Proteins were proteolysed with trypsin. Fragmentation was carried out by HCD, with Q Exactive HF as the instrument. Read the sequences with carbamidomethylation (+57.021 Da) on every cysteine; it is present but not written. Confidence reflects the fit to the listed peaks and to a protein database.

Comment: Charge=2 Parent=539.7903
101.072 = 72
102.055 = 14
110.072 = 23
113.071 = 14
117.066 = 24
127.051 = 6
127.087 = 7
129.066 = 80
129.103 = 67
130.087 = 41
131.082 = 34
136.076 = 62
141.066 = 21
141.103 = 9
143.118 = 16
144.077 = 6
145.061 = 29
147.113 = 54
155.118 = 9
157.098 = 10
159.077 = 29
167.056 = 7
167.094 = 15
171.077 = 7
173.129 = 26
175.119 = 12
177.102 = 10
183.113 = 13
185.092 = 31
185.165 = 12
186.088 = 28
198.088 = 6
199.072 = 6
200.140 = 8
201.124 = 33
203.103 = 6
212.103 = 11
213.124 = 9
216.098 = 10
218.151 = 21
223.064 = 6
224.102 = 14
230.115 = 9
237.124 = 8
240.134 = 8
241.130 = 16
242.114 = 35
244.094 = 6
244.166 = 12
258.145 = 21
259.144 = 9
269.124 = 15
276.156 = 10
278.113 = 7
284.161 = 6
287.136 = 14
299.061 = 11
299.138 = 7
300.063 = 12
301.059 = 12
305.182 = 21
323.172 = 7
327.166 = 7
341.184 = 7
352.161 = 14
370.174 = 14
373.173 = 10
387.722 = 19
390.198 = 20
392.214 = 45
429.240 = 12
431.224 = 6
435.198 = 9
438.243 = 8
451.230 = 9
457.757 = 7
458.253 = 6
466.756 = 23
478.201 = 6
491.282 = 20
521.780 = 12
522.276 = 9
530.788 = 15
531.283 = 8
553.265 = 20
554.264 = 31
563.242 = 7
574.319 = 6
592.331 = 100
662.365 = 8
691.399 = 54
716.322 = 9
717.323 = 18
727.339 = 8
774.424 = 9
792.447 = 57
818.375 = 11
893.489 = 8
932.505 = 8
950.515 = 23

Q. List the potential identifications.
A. GAGTTVTVSSAK
Match probability: 99%
Close rivals: none in contention

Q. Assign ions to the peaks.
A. 101.07 -> a2, 129.07 -> b2, 129.10 -> y1-H2O, 130.09 -> y1-NH3, 131.08 -> int. GT-CO, 141.07 -> int. GT-H2O, 147.11 -> y1, 159.08 -> int. GT, 185.09 -> int. TT-H2O, 186.09 -> b3, 200.14 -> y2-H2O, 201.12 -> y2-NH3, 203.10 -> int. TT, 212.10 -> int. AGT-H2O, 218.15 -> y2, 230.12 -> int. AGT, 269.12 -> b4-H2O, 287.14 -> b4, 305.18 -> y3, 370.17 -> b5-H2O, 387.72 -> y8-H2O++, 392.21 -> y4, 438.24 -> y9-H2O++, 466.76 -> y10-H2O++, 491.28 -> y5, 530.79 -> parent-H2O++, 531.28 -> parent-NH3++, 574.32 -> y6-H2O, 592.33 -> y6, 691.40 -> y7, 792.45 -> y8, 893.49 -> y9, 932.51 -> y10-H2O, 950.52 -> y10

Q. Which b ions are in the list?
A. b2, b3 and b4.

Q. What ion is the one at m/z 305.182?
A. m/z 305.182 = y3; the last 3 residues (SAK), charge 1+.